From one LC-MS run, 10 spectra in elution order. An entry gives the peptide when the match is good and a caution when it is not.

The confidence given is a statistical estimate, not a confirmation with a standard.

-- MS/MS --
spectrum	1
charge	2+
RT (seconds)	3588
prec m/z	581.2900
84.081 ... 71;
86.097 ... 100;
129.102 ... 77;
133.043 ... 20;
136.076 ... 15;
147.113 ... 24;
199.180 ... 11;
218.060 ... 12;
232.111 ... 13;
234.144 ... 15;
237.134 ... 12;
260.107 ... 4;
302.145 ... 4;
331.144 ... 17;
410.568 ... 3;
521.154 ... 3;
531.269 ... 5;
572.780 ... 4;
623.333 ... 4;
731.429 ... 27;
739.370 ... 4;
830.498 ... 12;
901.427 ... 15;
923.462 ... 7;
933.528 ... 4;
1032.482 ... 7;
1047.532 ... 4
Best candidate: KMYDEFLSK picked at isotope +1 99%
Share of listed intensity explained: 66%; Protein's organism: Caenorhabditis elegans; Observed mass: 1160.565 Da (M+1 peak)
Marked peaks: 147.113 is y1; 234.144 is y2; 623.333 is y5; 901.427 is y7; 1032.482 is y8; 129.102 is y1-H2O; 84.081 is imm. K-NH3; 86.097 is imm. L/I; 136.076 is imm. Y

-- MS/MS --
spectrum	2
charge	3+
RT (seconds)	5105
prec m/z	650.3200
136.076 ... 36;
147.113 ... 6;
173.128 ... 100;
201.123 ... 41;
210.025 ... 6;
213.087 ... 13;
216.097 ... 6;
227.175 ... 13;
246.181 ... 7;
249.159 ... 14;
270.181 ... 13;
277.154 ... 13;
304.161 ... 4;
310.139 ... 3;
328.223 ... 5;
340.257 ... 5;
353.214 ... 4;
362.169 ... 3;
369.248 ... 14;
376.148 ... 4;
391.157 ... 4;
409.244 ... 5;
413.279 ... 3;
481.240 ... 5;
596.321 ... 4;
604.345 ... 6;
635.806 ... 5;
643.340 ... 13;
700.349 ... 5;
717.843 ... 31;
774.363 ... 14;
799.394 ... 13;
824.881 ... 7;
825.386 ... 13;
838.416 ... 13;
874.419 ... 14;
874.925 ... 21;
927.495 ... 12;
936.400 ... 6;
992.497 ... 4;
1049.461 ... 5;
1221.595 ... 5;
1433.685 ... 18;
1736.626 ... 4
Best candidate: TVVTNPDYMKENFYVK picked at isotope +1 98%
Share of listed intensity explained: 62%; Protein's organism: Caenorhabditis elegans; Observed mass: 1947.938 Da (M+1 peak)
Marked peaks: 147.113 is y1; 246.181 is y2; 409.244 is y3; 799.394 is y6; 927.495 is y7; 1221.595 is y9; 1433.685 is y11; 774.363 is y12^2; 824.881 is y13^2; 874.419 is y14^2; 201.123 is b2; 173.128 is a2; 213.087 is int(PD); 216.097 is int(TN); 376.148 is int(PDY); 136.076 is imm. Y; 825.386 is y13^2 13C; 874.925 is y14^2 13C

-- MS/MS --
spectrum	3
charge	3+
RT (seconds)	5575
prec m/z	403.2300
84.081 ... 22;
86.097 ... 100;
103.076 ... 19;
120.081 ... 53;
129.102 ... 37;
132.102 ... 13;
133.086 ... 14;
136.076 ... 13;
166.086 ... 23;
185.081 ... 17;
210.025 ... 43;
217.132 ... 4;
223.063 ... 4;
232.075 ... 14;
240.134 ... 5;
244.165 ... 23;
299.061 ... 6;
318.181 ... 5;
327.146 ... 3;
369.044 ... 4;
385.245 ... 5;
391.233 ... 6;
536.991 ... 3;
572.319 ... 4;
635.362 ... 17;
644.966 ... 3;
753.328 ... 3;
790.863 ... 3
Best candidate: AC[Carbamidomethyl]VKIPFFPK picked at isotope +1 85%
Share of listed intensity explained: 56%; Protein's organism: Caenorhabditis elegans; Observed mass: 1206.668 Da (M+1 peak)
Marked peaks: 244.165 is y2; 391.233 is y3; 318.181 is y5^2; 232.075 is b2; 572.319 is b5; 129.102 is y1-H2O; 84.081 is imm. K-NH3; 86.097 is imm. L/I; 120.081 is imm. F

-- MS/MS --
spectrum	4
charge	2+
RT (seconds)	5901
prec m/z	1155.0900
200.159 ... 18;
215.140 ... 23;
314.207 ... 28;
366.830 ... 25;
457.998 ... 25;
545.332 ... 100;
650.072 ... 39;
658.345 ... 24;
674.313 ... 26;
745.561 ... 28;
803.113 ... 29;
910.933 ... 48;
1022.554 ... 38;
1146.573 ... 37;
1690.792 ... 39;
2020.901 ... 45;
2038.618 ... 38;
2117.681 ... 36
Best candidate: TLVAYATHYEHSQYVGLLDK picked at isotope +1 90%
Share of listed intensity explained: 37%; Protein's organism: Caenorhabditis elegans; Observed mass: 2308.165 Da (M+1 peak)
Marked peaks: 545.332 is y5; 1022.554 is y9; 215.140 is b2; 314.207 is b3; 910.933 is b16^2

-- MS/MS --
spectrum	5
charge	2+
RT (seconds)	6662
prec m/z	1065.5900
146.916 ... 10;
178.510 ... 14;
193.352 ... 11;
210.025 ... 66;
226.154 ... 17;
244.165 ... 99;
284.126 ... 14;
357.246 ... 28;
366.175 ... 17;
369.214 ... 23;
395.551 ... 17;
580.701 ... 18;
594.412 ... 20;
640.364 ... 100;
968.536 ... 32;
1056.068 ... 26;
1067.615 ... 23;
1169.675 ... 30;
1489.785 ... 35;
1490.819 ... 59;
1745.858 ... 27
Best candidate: VKGVSGTFQSAVSQLPADLPK picked at isotope +1 90%
Share of listed intensity explained: 52%; Protein's organism: Caenorhabditis elegans; Observed mass: 2129.165 Da (M+1 peak)
Marked peaks: 244.165 is y2; 357.246 is y3; 640.364 is y6; 968.536 is y9; 1067.615 is y10; 1489.785 is b15; 226.154 is y2-H2O; 1056.068 is p-H2O^2

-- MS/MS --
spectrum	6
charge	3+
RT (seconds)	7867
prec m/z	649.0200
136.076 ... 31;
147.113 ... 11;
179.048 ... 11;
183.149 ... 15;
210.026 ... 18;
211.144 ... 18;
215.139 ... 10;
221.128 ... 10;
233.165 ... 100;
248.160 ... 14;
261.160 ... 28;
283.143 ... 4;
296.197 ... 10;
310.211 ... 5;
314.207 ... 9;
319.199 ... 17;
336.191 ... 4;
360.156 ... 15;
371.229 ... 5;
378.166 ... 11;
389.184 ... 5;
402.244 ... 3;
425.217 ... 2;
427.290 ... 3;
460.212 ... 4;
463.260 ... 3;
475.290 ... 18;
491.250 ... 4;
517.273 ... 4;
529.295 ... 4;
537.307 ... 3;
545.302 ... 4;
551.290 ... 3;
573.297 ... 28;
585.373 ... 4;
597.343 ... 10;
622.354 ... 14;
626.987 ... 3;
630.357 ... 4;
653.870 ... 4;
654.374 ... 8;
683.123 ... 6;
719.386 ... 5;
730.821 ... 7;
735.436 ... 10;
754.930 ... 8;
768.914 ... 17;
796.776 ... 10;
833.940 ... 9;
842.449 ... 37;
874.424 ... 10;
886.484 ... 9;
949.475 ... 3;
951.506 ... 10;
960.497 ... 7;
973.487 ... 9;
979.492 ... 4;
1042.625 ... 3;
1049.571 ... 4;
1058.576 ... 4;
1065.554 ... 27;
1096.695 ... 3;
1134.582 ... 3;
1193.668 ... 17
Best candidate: FIFTEIKNSELFGVATK picked at isotope +1 99%
Share of listed intensity explained: 51%; Protein's organism: Caenorhabditis elegans; Observed mass: 1944.038 Da (M+1 peak)
Marked peaks: 147.113 is y1; 248.160 is y2; 319.199 is y3; 475.290 is y5; 622.354 is y6; 735.436 is y7; 951.506 is y9; 1065.554 is y10; 653.870 is y12^2; 768.914 is y14^2; 842.449 is y15^2; 261.160 is b2; 833.940 is y15-NH3^2; 233.165 is a2; 360.156 is int(FTE-H2O); 371.229 is int(EIK); 378.166 is int(FTE); 491.250 is int(IFTE); 654.374 is y12^2 13C

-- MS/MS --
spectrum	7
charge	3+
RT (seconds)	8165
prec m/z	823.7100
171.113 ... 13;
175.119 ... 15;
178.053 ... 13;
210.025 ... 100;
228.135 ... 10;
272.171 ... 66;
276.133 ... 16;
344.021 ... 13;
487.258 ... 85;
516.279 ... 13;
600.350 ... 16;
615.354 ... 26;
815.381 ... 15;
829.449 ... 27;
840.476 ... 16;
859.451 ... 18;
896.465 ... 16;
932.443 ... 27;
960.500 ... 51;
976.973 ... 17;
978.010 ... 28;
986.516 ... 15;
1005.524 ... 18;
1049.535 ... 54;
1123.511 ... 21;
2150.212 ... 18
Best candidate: DAGC[Carbamidomethyl]YYYLVQDAGYTQIPAGSR picked at isotope +1 55%
Observed mass: 2468.108 Da (M+1 peak)
Marked peaks: 175.119 is y1; 487.258 is y5; 600.350 is y6; 829.449 is y8; 1049.535 is y10

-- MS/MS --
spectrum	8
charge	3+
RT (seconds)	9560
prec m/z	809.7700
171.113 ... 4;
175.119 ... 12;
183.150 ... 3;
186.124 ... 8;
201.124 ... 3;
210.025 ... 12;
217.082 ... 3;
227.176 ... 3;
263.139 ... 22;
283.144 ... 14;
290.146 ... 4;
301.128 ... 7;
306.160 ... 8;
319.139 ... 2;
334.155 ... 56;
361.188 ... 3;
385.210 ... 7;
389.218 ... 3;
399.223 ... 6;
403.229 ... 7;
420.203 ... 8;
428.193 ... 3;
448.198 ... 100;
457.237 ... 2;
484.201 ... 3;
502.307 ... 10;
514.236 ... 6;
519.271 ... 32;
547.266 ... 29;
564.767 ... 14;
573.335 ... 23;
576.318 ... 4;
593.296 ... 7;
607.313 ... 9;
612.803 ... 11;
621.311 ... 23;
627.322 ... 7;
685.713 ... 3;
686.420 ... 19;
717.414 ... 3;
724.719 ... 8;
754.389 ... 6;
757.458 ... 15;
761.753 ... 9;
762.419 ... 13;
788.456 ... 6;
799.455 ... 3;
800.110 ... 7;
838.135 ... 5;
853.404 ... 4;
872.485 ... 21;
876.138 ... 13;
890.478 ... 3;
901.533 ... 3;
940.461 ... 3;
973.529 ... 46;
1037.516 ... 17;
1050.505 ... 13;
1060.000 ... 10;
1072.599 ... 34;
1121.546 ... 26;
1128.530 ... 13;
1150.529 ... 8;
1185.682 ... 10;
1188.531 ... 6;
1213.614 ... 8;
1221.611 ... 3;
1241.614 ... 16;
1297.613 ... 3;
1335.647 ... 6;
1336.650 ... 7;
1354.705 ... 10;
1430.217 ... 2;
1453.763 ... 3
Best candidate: ETAEAIRNENLLVTDAIAVLDR picked at isotope +1 99%
Share of listed intensity explained: 37%; Protein's organism: Caenorhabditis elegans; Observed mass: 2426.288 Da (M+1 peak)
Marked peaks: 175.119 is y1; 290.146 is y2; 403.229 is y3; 573.335 is y5; 686.420 is y6; 757.458 is y7; 872.485 is y8; 973.529 is y9; 1072.599 is y10; 1185.682 is y11; 1128.530 is b10; 564.767 is b10^2; 1241.614 is b11; 621.311 is b11^2; 1354.705 is b12; 1453.763 is b13; 762.419 is y14-H2O^2; 484.201 is b5-H2O; 612.803 is b11-NH3^2; 1213.614 is a11; 385.210 is int(AEAI); 399.223 is int(AVLD); 514.236 is int(RNEN)

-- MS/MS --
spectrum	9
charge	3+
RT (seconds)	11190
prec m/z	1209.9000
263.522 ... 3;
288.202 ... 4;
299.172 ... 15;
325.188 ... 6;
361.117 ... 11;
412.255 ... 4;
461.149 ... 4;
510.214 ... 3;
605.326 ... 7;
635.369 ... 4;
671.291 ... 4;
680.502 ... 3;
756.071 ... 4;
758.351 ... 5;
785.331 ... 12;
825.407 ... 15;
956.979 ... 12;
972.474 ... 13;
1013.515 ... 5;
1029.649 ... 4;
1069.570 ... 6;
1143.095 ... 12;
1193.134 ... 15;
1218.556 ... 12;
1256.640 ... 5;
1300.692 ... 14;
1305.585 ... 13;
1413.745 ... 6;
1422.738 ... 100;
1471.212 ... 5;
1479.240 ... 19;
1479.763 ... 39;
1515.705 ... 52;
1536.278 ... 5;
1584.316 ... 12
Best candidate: NALITTTDSTEGYATVIC[Carbamidomethyl]EAPLSDMFGYTSELR picked at isotope +1 90%
Share of listed intensity explained: 33%; Protein's organism: Caenorhabditis elegans; Observed mass: 3626.678 Da (M+1 peak)
Marked peaks: 288.202 is y2; 605.326 is y5; 825.407 is y7; 972.474 is y8; 1218.556 is y10; 1305.585 is y11; 1515.705 is y13; 758.351 is y13^2; 299.172 is b3; 412.255 is b4; 361.117 is int(C[Carbamidomethyl]EA)

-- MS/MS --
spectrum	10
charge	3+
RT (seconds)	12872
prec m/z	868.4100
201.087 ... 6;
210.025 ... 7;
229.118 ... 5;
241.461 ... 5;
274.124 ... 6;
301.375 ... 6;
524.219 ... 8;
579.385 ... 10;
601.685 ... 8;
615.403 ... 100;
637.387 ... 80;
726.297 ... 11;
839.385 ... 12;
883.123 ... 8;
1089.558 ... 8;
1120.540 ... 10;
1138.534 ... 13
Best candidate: LC[Carbamidomethyl]AAPFYAENVEVAEVLMADMMK picked at isotope +1 55%
Observed mass: 2602.208 Da (M+1 peak)
Marked peaks: 524.219 is y4; 726.297 is y6; 839.385 is y7; 1138.534 is y10; 274.124 is b2; 1120.540 is y10-H2O

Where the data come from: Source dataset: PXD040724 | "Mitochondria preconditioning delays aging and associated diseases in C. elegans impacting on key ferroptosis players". The sample was obtained from Caenorhabditis elegans. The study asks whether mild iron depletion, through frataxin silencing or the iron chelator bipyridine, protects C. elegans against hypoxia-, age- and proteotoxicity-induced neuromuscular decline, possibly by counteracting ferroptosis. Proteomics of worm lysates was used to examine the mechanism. The sample: material: whole worms; extract: tryptic digest of worm lysate. Protease: trypsin. Mass spectrometer used: Q Exactive.